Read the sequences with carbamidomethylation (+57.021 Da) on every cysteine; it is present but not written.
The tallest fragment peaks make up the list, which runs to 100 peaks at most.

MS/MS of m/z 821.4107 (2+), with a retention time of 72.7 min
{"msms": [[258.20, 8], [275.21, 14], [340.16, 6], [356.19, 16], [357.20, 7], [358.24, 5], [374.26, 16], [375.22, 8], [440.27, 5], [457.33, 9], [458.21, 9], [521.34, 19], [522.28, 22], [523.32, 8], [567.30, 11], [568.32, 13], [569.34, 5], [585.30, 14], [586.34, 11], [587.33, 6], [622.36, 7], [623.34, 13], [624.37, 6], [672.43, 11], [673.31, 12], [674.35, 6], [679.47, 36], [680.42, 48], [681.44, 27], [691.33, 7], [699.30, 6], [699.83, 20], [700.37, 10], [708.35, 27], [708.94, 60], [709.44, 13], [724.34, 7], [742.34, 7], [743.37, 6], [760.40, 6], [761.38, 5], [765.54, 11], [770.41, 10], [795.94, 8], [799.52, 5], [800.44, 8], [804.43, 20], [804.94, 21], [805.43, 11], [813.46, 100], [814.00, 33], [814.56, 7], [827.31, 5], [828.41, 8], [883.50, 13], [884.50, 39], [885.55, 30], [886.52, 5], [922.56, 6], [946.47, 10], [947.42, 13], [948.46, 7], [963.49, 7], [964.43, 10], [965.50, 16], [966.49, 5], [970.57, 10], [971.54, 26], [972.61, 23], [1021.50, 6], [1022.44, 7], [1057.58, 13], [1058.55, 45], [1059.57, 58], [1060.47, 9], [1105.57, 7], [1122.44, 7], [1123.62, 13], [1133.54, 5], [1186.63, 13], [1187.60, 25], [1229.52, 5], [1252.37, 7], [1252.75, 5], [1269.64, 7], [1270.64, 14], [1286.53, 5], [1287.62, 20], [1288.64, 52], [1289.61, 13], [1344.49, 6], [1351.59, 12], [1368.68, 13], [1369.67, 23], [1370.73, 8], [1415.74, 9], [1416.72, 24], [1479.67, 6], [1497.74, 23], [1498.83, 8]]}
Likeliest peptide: NIQTQSSGFGTFVQK - probable, 90%
Modifications: none
Theoretical neutral mass: 1640.8158 Da
Mass error: -5.5 ppm
Matched intensity: 17%
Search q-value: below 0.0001
Precursor neutral mass: 1640.807 Da
Residues whose order the peaks leave open: N1-Q3, G8-F9, Q14-K15
Peaks accounted for: 258.20 (y(2)-NH3), 275.21 (y(2)), 356.19 (b(3)), 374.26 (y(3)), 440.27 (b(4)-NH3), 457.33 (b(4)), 521.34 (y(4)), 567.30 (b(5)-H2O), 568.32 (b(5)-NH3), 569.34 (b(5)-NH3 iso1), 585.30 (b(5)), 622.36 (y(5)), 672.43 (b(6)), 679.47 (y(6)), 742.34 (b(7)-NH3), 883.50 (y(8)), 946.47 (b(9)-NH3), 963.49 (b(9)), 970.57 (y(9)), 1057.58 (y(10)), 1269.64 (y(12)-NH3), 1286.53 (y(12))

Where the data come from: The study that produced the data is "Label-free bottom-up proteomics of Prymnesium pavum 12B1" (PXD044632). The sample derives from Prymnesium parvum. Conditions of this sample: strain: 12B1; material: lyophilized cell pellet; extract: tryptic peptides (urea/SDS lysate). Cleavage enzyme: trypsin. For these measurements the instrument was Orbitrap Fusion and fragmentation was done by CID. MS2 resolution: low (0.5 m/z tolerance).